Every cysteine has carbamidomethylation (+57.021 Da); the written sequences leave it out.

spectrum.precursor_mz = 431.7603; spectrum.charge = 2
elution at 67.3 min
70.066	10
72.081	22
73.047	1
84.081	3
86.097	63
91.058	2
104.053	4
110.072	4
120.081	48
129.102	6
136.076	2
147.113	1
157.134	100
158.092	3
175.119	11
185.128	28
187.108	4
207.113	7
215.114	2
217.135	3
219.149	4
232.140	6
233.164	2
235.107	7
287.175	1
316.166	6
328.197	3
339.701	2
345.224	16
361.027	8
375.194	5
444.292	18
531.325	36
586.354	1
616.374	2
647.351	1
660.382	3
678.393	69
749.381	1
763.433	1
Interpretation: AIFSVIGR
Posterior probability: 99%
Alternative assignments: -
Formula: C40H67N11O10
Theoretical neutral mass: 861.5072 Da
Precursor mass error: -1.4 ppm
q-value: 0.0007
Precursor neutral mass: 861.506 Da
Order not shown by the fragments: A1-I2
Ions assigned:
72.081,imm V
86.097,imm L/I
120.081,imm F
157.134,a2
158.092,y1-NH3
175.119,y1
185.128,b2
187.108,int(SV)
207.113,int(FS-CO)
215.114,y2-NH3
232.140,y2
235.107,int(FS)
328.197,y3-NH3
339.701,y6++
345.224,y3
444.292,y4
531.325,y5
660.382,y6-H2O
678.393,y6

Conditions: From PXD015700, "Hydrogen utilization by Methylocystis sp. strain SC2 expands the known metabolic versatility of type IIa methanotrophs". The biological source of the sample is Methylocystis hydrogenophila. Sample conditions: strain: SC2; material: cells. Proteins were digested with trypsin. Run on Q Exactive.